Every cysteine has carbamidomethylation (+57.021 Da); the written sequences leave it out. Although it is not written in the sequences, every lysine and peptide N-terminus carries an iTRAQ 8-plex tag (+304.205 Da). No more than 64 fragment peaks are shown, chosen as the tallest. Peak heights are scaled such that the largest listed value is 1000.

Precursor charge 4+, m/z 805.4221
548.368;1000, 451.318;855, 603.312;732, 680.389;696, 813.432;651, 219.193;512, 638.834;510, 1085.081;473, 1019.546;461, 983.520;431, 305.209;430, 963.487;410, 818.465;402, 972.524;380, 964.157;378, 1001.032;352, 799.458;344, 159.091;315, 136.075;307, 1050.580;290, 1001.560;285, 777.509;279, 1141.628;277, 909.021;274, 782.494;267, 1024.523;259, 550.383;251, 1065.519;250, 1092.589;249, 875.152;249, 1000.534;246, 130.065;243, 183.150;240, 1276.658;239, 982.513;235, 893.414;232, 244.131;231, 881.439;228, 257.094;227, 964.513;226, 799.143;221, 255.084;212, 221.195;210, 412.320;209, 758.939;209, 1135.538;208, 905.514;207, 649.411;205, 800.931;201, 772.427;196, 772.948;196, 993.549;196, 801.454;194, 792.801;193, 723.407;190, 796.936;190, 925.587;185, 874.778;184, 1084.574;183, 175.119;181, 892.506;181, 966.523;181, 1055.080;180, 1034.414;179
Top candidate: FEVPQNWAFVAPFTAANDM[+15.9949]LTPK
Match probability: 90%
PTMs: oxidation on M19 | Elemental formula: C136[13C]14H224N34[15N]2O40S | Mass error: -4.3 ppm | Matched intensity: 29% | Bond coverage: 8 of 22 | Source protein: Long-chain acyl-CoA synthetase 3 (U5TRJ3) | Location: 645-667 | Stretches of unproven order: F1-V3, P4-Q5, W7-A8, F9-A11, P12-L20
Labelled peaks: y1 at 451.318; y2 at 548.368; y3 at 649.411; y12^2 at 813.432; b3 at 680.389; b5 at 905.514; b6 at 1019.546; b8 at 1276.658; y5-NH3 at 892.506; y15-NH3^2 at 963.487; parent-H2O^4 at 800.931; internal TAA at 244.131; immonium W at 159.091

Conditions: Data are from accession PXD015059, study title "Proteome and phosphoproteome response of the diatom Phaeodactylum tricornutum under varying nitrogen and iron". Material from Phaeodactylum tricornutum was analysed. Experimental condition: material: cells. The protease here was trypsin. Instrument used: LTQ Orbitrap Velos.